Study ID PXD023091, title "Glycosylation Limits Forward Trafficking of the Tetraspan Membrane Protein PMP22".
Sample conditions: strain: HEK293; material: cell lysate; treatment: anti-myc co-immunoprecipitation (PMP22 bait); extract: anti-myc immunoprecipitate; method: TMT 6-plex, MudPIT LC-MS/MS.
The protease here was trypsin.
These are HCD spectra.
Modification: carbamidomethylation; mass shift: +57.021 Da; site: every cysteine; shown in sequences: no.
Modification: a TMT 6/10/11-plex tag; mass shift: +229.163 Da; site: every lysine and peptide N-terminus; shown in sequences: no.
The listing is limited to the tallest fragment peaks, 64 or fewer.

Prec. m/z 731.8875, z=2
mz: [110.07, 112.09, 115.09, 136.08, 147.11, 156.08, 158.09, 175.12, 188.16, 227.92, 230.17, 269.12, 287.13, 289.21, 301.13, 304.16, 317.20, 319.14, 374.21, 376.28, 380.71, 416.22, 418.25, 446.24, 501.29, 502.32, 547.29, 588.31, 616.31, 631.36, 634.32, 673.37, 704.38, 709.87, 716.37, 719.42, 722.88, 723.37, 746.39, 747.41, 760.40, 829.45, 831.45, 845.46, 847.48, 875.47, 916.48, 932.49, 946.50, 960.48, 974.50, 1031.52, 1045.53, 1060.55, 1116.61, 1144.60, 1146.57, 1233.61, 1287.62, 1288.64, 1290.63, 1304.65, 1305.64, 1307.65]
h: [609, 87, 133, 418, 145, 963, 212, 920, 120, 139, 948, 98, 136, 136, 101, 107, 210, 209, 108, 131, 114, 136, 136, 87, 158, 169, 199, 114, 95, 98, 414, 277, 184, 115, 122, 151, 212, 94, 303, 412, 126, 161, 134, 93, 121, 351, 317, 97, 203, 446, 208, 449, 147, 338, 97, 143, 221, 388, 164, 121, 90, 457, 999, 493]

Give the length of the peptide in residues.
Peptide length = 11 residues.

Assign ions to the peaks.
y1 +R 175.12; y2 +Q[Deamidated] 304.16; y5 +ANV 588.31; y6 +Q 716.37; y7 +L 829.45; y8 +S 916.48; y9 +E 1045.53; y10 +T 1146.57; b1 +S 317.20; b2 +T 418.25; b3 +E 547.29; b4 +S 634.32; b5 +L 747.41; b6 +Q 875.47; b7 +A 946.50; b8 +N 1060.55; y1-NH3 158.09; y2-NH3 287.13; b4-H2O 616.31; a1 289.21; a5 719.42; a6 847.48; precursor-H2O 2+ 722.88; precursor-NH3 2+ 723.37; imm(R-NH3) 112.09; whole tag 230.17

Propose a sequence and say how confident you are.
#1 STESLQANVQ[Deamidated]R: almost certain

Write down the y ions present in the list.
y1, y2, y5, y6, y7, y8, y9 and y10.

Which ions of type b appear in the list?
b1, b2, b3, b4, b5, b6, b7 and b8.